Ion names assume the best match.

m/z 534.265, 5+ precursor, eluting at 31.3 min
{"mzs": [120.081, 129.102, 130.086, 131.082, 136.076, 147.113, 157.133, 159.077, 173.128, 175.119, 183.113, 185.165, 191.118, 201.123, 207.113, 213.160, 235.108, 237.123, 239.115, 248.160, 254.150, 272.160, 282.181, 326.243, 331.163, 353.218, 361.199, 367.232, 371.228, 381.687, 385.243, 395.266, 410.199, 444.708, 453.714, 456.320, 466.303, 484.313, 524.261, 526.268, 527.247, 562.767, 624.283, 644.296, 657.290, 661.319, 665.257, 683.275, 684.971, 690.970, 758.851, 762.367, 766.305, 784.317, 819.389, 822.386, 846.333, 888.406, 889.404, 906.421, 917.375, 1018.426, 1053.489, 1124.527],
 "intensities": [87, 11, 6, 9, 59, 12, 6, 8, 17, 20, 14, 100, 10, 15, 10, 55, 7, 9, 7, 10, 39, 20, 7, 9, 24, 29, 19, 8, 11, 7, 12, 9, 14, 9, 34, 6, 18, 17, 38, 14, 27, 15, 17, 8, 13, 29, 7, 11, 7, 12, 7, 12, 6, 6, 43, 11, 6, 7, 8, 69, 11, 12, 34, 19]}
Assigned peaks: {"185.165": "a2", "120.081": "imm(F)", "906.421": "y7", "136.076": "imm(Y)", "213.160": "b2", "819.389": "y6", "254.150": "int. LSA-H2O", "524.261": "y3", "1053.489": "y8", "453.714": "y7^2+", "661.319": "y4", "527.247": "y8^2+", "331.163": "y4^2+", "175.119": "y1", "272.160": "int. LSA", "361.199": "y2", "1124.527": "y9", "466.303": "b5-H2O", "173.128": "int. LS-CO", "484.313": "b5", "201.123": "int. LS", "562.767": "y9^2+", "183.113": "int. LS-H2O", "410.199": "y6^2+", "657.290": "y17^3+", "762.367": "y5", "690.970": "y18^3+", "385.243": "int. LSAL", "371.228": "int. VLSA", "207.113": "int. YA-CO", "326.243": "b3", "444.708": "y7-H2O^2+", "395.266": "b4-H2O", "131.082": "int. SA-CO", "159.077": "int. SA", "644.296": "y10^2+", "889.404": "y7-H2O iso1", "381.687": "y5^2+", "235.108": "int. YA", "239.115": "int. TH", "758.851": "y13^2+", "888.406": "y7-H2O", "456.320": "a5"}
Sequence: LVLSALTSDNHGATYAFSGTHYWR 99%
Modifications: none
Calculated monoisotopic mass: 2666.2877 Da
Bond coverage: 16 of 23
Species: Homo sapiens
Cleavage: one end was not made by the enzyme
Stretches of unproven order: L1-V2, S4-A5, S8-H11, G12-T14

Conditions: Origin (species): Homo sapiens. Sample details: material: serum; clinical group: HLA-conferred type 1 diabetes risk; time: time of delivery. Protease: trypsin. For these measurements the instrument was Q Exactive HF and fragmentation was done by HCD.